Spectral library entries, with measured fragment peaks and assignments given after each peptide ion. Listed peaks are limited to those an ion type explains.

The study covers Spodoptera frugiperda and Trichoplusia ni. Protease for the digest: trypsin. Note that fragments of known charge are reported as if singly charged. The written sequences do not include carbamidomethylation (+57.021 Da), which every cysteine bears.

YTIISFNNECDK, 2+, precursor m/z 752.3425
```
- 120.081|78 "imm. F"
- 129.103|32 "y1-H2O"
- 130.087|20 "y1-NH3"
- 133.043|8 "imm. C(cam)"
- 136.076|68 "imm. Y"
- 147.113|36 "y1"
- 187.144|18 "int(TI-CO)"
- 197.129|9 "int(TI-H2O)"
- 199.181|35 "int(II-CO)"
- 201.124|13 "int(IS)"
- 215.139|20 "int(TI)"
- 227.176|12 "int(II)"
- 237.123|49 "a2"
- 247.108|89 "b2-H2O"
- 262.139|18 "y2"
- 265.119|62 "b2"
- 360.192|79 "b3-H2O"
- 378.202|9 "b3"
- 422.171|42 "y3"
- 533.201|12 "y4-H2O"
- 551.213|15 "y4"
- 665.256|19 "y5"
- 762.268|10 "y6-NH3"
- 779.298|31 "y6"
- 926.367|31 "y7"
- 996.371|10 "y8-NH3"
- 1013.398|100 "y8"
- 1126.483|45 "y9"
- 1239.569|15 "y10"
```
Match probability: 0.99

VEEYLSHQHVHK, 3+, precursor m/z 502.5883
```
- 110.072|100 "imm. H"
- 129.102|40 "y1-H2O"
- 130.086|19 "y1-NH3"
- 136.076|40 "imm. Y"
- 147.113|24 "y1"
- 201.123|81 "a2"
- 209.140|4 "int(HV-CO)"
- 225.098|8 "int(SH)"
- 229.118|35 "b2"
- 231.098|8 "int(EE-CO)"
- 237.135|11 "int(HV)"
- 241.081|7 "int(EE-H2O)"
- 259.092|23 "int(EE)"
- 265.118|25 "int(EY-CO)"
- 266.161|29 "y2-H2O"
- 284.172|39 "y2"
- 293.113|15 "int(EY)"
- 353.158|6 "int(SHQ)"
- 383.240|7 "y3"
- 404.145|6 "int(EEY-H2O)"
- 422.156|7 "int(EEY)"
- 490.217|8 "int(SHQH)"
- 520.297|11 "y4"
- 630.806|4 "y10-NH3^2"
- 648.359|8 "y5"
- 785.421|19 "y6"
- 854.439|11 "y7-H2O"
- 872.449|37 "y7"
- 985.538|16 "y8"
- 1123.518|4 "b9"
- 1148.596|11 "y9"
- 1277.638|8 "y10"
- 1388.667|7 "y11-H2O"
- 1406.683|6 "y11"
```
Match probability: 0.99

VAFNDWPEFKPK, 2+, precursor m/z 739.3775
```
- 120.081|100 "imm. F"
- 129.102|51 "y1-H2O"
- 130.086|16 "y1-NH3"
- 143.118|31 "a2"
- 147.113|35 "y1"
- 159.091|62 "imm. W"
- 171.113|33 "b2"
- 226.154|14 "y2-H2O"
- 244.165|44 "y2"
- 372.260|13 "y3"
- 374.170|34 "int(PEF)"
- 377.145|29 "int(FND)"
- 502.267|34 "int(PEFK)"
- 519.329|9 "y4"
- 745.423|53 "y6"
- 931.502|19 "y7"
```
Match probability: 0.99

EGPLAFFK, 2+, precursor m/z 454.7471
```
- 120.081|77 "imm. F"
- 127.087|8 "int(GP-CO)"
- 129.102|54 "y1-H2O"
- 130.086|34 "y1-NH3"
- 147.113|64 "y1"
- 155.081|7 "int(GP)"
- 157.133|2 "int(LA-CO)"
- 159.076|5 "a2"
- 169.060|18 "b2-H2O"
- 183.149|35 "int(PL-CO)"
- 185.128|3 "int(LA)"
- 187.071|4 "b2"
- 191.117|11 "int(AF-CO)"
- 211.144|11 "int(PL)"
- 219.112|19 "int(AF)"
- 266.113|100 "b3-H2O"
- 267.149|19 "int(FF-CO)"
- 276.171|11 "y2-H2O"
- 282.181|13 "int(PLA)"
- 294.181|86 "y2"
- 295.144|7 "int(FF)"
- 332.196|10 "int(LAF)"
- 366.181|3 "int(AFF)"
- 379.197|18 "b4-H2O"
- 429.249|7 "int(PLAF)"
- 441.249|45 "y3"
- 450.233|7 "b5-H2O"
- 512.286|77 "y4"
- 625.369|35 "y5"
- 722.422|33 "y6"
- 779.444|4 "y7"
```
Match probability: 0.99